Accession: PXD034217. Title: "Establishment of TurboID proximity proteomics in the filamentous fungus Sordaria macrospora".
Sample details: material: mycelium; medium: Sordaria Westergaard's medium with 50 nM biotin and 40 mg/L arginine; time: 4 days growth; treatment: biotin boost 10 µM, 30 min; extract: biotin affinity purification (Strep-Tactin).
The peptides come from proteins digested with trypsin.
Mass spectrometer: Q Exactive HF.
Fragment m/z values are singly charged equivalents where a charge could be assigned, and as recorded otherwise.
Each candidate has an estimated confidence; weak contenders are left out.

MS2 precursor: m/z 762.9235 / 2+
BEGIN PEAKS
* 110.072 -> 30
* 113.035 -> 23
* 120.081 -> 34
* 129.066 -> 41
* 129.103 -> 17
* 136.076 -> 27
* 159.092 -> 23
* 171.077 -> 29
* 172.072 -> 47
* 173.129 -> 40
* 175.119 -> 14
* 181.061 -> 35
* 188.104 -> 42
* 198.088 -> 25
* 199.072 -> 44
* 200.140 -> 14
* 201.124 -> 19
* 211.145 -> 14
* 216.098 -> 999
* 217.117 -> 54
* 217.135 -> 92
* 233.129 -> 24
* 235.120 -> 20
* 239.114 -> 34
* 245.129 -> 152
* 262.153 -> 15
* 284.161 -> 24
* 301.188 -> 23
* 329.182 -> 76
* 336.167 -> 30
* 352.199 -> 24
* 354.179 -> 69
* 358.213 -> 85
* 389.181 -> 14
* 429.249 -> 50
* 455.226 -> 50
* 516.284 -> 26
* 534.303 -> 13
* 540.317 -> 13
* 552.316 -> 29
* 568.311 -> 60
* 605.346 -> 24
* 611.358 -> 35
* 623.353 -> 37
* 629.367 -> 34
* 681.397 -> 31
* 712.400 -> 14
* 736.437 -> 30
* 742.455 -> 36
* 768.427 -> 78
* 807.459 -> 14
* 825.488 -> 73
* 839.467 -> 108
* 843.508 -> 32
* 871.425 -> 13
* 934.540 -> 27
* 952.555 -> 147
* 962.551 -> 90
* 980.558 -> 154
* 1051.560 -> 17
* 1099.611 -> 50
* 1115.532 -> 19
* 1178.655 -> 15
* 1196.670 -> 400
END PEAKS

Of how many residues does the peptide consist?
The peptide is 14 residues long.

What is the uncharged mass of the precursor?
Applying (m/z − 1.00728) × 2 yields 1523.832 Da.

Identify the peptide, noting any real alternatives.
- TNIPFLASLLTHPT (99%)

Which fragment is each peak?
110.072 = immonium H, 120.081 = immonium F, 173.129 = int. SL-CO, 188.104 = a2, 198.088 = b2-H2O, 199.072 = b2-NH3, 201.124 = int. SL, 211.145 = int. IP, 216.098 = b2, 217.117 = y2, 217.135 = int. PF-CO, 235.120 = int. HP, 239.114 = int. TH, 245.129 = int. PF, 301.188 = a3, 329.182 = b3, 336.167 = y3-H2O, 352.199 = int. LTH, 354.179 = y3, 358.213 = int. IPF, 429.249 = int. PFLA, 455.226 = y4, 516.284 = int. PFLAS, 568.311 = y5, 629.367 = int. PFLASL, 681.397 = y6, 712.400 = y13++, 768.427 = y7, 839.467 = y8, 934.540 = y9-H2O, 952.555 = y9, 1099.611 = y10, 1178.655 = y11-H2O, 1196.670 = y11

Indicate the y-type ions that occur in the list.
y2, y3, y4, y5, y6, y7, y8, y9, y10, y11 and y13.

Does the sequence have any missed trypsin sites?
There are none.

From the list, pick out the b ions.
b2 and b3.

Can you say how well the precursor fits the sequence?
The expected m/z is 762.9247, making the error -1.5 ppm.